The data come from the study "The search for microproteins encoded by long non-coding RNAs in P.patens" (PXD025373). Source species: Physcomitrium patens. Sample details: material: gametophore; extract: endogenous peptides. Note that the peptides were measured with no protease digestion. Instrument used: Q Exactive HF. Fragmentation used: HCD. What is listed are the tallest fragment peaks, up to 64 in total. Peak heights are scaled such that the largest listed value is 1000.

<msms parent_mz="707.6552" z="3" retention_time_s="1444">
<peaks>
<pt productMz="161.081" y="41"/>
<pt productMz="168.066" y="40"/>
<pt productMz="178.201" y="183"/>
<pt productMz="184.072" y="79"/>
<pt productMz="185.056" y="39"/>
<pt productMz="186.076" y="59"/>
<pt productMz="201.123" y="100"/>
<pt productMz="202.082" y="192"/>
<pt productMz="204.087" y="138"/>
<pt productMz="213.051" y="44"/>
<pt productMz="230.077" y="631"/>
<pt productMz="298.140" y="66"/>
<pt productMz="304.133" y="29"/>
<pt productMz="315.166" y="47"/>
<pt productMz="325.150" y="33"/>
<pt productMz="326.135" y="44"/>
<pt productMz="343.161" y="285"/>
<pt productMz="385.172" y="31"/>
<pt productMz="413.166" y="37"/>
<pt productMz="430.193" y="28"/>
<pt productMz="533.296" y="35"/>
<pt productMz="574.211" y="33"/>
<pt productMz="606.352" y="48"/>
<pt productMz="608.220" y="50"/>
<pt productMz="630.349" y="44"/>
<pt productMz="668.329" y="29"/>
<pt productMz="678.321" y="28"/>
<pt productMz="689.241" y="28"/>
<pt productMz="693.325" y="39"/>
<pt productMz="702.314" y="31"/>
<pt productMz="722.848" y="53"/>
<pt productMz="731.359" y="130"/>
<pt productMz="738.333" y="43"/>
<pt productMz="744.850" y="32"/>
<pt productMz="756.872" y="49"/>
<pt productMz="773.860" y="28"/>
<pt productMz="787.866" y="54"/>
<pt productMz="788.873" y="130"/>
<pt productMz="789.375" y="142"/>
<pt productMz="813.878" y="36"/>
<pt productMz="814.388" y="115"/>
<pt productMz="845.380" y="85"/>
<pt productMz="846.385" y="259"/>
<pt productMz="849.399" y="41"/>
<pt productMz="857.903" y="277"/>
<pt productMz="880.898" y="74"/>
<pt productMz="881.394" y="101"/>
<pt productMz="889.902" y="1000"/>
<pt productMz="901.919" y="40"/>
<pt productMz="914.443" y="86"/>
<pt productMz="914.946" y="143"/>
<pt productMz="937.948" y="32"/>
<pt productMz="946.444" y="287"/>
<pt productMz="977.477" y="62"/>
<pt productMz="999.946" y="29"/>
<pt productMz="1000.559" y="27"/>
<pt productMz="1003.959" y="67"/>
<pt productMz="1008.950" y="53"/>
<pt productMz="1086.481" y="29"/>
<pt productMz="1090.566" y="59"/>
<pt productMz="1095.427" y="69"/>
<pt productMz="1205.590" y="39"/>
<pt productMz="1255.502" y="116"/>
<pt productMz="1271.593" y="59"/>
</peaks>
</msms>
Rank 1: NDISDDQQDIQRGKGM[+15.9949]VDA
Estimated confidence: almost certain, 99%
Precursor error: -0.1 ppm
Intensity explained: 74%
Backbone bonds with an ion: 10 of 18
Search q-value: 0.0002
Precursor neutral mass: 2119.944 Da
Ion assignments:
201.123  int. IS
202.082  a2
213.051  b2-NH3
230.077  b2
304.133  int. GM[+15.9949]V
315.166  a3
325.150  b3-H2O
326.135  b3-NH3
343.161  b3
413.166  b4-NH3
430.193  b4
693.325  y7
722.848  y13-NH3++
731.359  y13++
756.872  y14-CH4SO++
788.873  y14++
789.375  y14++ isotope
814.388  y15-CH4SO++
846.385  y15++
857.903  y16-CH4SO++
880.898  y16-H2O++
881.394  y16-NH3++
889.902  y16++
914.443  y17-CH4SO++
914.946  y17-CH4SO++ isotope
946.444  y17++
977.477  y9
1003.959  y18++
1090.566  y10
1205.590  y11
1255.502  b11-NH3